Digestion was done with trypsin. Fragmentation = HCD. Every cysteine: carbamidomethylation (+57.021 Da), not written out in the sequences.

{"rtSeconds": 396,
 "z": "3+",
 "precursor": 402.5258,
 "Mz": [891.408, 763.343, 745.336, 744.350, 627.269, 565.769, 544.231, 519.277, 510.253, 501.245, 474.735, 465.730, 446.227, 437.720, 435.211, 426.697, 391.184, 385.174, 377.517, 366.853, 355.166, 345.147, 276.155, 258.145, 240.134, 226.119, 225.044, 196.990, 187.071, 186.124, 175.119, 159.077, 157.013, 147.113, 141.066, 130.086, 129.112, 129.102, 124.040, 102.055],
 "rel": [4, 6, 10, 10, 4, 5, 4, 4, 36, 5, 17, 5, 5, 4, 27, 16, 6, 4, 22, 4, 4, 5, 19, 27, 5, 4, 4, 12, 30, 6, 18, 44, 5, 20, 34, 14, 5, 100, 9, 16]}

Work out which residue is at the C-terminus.
Residue: lysine (K).

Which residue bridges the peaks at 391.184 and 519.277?
It works out to 128.093, which fits lysine (K) (residue mass 128.095).

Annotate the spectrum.
y1 +K: 147.113
y2 +E: 276.155
y3 +D: 391.184
y4 +K: 519.277
y6 +ED: 763.343
y7^2 +K: 446.227
y8^2 +G: 474.735
y9^2 +A: 510.253
b2 +GE: 187.071
y1-H2O: 129.102
y1-NH3: 130.086
y2-H2O: 258.145
y6-H2O: 745.336
y8-H2O^2: 465.730
y9-H2O^2: 501.245
y10-H2O^2: 565.769
a2: 159.077
internal GK: 186.124
immonium E: 102.055

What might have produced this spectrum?
GEAGKEDKDEK - confident

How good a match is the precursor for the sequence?
Theoretical m/z 402.5263; mass error -1.3 ppm.

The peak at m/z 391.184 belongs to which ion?
The peak at m/z 391.184 is the ion y3, which here means the last 3 residues (DEK), charge 1+.

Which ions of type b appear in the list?
b2.